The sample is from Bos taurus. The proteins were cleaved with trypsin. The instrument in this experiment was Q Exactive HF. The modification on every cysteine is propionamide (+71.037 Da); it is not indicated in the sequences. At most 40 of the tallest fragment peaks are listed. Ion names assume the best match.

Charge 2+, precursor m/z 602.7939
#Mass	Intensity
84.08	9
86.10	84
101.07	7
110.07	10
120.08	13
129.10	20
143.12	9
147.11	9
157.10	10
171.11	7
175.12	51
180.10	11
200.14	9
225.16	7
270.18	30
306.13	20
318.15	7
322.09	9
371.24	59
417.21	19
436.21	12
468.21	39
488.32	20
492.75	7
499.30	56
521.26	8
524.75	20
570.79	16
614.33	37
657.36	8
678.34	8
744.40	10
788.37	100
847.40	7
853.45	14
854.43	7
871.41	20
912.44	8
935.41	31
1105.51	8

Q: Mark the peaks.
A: 175.12 (y1 +R) | 371.24 (y3 +PV) | 499.30 (y5 +GA) | 614.33 (y6 +D) | 788.37 (y7 +C) | 935.41 (y8 +M(+15.99)) | 468.21 (y8^2+) | 524.75 (y9^2+ +L) | 1105.51 (y10 +G) | 157.10 (b2 +VG) | 270.18 (b3 +L) | 417.21 (b4 +M(+15.99)) | 871.41 (y8-CH4SO) | 492.75 (y9-CH4SO^2+) | 129.10 (a2) | 570.79 (prec-CH4SO^2+) | 143.12 (internal GL-CO) | 171.11 (internal GL) | 318.15 (internal GLM(+15.99)) | 322.09 (internal M(+15.99)C) | 86.10 (Imm-L/I)

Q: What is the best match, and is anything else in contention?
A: VGLM(+15.99)CDGAPVR
Match confidence: firm, 99%
Close rivals: none found

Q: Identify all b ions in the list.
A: b2, b3 and b4.